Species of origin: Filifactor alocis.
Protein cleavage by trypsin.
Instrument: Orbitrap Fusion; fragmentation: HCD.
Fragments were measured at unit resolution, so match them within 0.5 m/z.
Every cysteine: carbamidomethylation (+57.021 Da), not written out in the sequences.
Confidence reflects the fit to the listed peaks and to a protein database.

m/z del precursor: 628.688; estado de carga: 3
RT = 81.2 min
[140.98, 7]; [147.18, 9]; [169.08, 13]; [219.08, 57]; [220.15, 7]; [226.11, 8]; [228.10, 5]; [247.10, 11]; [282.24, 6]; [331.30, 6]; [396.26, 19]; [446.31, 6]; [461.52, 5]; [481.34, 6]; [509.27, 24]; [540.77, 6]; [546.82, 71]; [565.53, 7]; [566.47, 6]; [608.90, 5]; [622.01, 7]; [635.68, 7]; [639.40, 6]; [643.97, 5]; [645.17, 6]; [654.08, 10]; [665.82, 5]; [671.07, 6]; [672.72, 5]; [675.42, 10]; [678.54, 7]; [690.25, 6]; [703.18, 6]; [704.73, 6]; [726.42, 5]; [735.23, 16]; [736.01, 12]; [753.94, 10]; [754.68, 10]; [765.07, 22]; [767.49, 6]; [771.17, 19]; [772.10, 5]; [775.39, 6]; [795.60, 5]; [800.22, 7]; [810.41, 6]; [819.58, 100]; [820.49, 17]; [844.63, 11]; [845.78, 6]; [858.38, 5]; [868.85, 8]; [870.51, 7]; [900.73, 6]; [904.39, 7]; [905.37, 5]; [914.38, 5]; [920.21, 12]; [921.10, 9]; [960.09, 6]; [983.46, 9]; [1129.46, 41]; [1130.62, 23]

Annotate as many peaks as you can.
y1 at 147.18; a2 at 219.08; b2 at 247.10; y3 at 331.30; y4 at 446.31; y10^2 at 565.53; y11^2 at 622.01; y13^2 at 735.23; y14^2 at 771.17; y7 at 775.39; y15^2 at 819.58; y8 at 904.39; y8 isotope at 905.37; y10 at 1129.46; y10 isotope at 1130.62

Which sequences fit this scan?
FVPALNIPKETLDDALK
Est. probability: 99%